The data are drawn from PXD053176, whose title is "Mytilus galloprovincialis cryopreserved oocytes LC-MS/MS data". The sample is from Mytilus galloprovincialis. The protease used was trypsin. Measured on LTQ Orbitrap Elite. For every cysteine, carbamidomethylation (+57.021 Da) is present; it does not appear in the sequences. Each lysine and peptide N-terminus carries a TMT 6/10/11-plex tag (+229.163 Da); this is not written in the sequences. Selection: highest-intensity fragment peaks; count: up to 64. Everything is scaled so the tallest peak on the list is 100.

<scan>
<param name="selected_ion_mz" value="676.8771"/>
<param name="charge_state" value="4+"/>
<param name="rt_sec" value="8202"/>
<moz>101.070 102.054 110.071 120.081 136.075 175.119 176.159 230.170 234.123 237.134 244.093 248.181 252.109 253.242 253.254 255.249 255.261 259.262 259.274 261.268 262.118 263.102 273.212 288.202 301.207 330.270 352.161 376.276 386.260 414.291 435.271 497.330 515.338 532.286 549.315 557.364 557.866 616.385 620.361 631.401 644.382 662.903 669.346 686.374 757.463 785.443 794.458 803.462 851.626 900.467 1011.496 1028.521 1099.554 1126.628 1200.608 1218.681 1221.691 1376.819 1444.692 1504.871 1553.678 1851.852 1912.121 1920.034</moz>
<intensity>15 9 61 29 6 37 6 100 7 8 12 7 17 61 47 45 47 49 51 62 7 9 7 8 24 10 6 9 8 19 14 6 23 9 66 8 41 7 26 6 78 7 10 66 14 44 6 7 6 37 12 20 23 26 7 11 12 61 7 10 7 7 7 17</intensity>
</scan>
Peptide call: ALTEIKFDQTAQDVHNFIR
Estimated confidence: secure, 99%
Elemental formula: C116[13C]8H196N30[15N]2O35
Theoretical neutral mass: 2703.4750 Da
Mass error: +1.6 ppm
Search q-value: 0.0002
Protein's organism: Mytilus galloprovincialis
Measured neutral mass: 2703.479 Da
Stretches of unproven order: none
Fragment annotation: 175.119 -> y1; 288.202 -> y2; 435.271 -> y3; 549.315 -> y4; 686.374 -> y5; 785.443 -> y6; 900.467 -> y7; 1028.521 -> y8; 1099.554 -> y9; 1200.608 -> y10; 301.207 -> b1; 414.291 -> b2; 515.338 -> b3; 644.382 -> b4; 757.463 -> b5; 557.866 -> b6²⁺; 631.401 -> b7²⁺; 1376.819 -> b8; 1504.871 -> b9; 803.462 -> b10²⁺; 1920.034 -> b13; 532.286 -> y4-NH3; 669.346 -> y5-NH3; 1011.496 -> y8-NH3; 497.330 -> b3-H2O; 794.458 -> b10-H2O²⁺; 273.212 -> a1; 616.385 -> a4; 234.123 -> int(NF-CO); 237.134 -> int(VH); 244.093 -> int(DQ); 252.109 -> int(HN); 262.118 -> int(NF); 263.102 -> int(FD); 352.161 -> int(DVH); 620.361 -> int(KFD); 101.070 -> Imm-Q; 102.054 -> Imm-E; 110.071 -> Imm-H; 120.081 -> Imm-F; 230.170 -> cleaved tag